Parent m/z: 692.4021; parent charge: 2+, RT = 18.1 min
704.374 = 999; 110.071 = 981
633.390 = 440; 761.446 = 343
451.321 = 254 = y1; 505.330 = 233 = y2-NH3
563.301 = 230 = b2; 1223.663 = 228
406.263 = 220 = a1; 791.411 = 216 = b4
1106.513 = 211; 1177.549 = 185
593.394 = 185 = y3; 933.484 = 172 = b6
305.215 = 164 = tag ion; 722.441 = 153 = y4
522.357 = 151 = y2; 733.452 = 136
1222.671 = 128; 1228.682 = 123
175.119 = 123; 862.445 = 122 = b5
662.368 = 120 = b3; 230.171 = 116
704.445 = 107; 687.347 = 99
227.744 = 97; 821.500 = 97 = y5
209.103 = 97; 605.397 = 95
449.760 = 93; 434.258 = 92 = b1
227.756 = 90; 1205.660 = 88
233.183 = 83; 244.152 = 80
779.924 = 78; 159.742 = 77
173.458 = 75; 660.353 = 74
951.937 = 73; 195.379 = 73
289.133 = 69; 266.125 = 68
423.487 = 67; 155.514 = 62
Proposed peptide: [+304.2071]-EEVEAAK[+304.2071]
Match probability: 99%
Lower-ranked matches: none close
Modified residues: a TMTpro tag on the N-terminus and a TMTpro tag on K7
Monoisotopic mass: 1382.7902 Da
Bond coverage: 6 of 6
Measured neutral mass: 1382.790 Da
Likely co-fragmented peptide: [+304.2071]-TVQQHAGETDPVTTMR (3+), giving 175.119 [y1] | 633.390 [b3] | 704.374 [y6] | 761.446 [b4] | 1106.513 [y10] | 1177.549 [y11]

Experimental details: The sample originates from Homo sapiens. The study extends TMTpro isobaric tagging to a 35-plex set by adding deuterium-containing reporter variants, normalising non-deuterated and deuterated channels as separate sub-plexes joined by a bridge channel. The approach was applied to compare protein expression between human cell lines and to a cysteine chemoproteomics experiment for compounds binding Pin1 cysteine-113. Protease: trypsin. Ion dissociation was performed by HCD.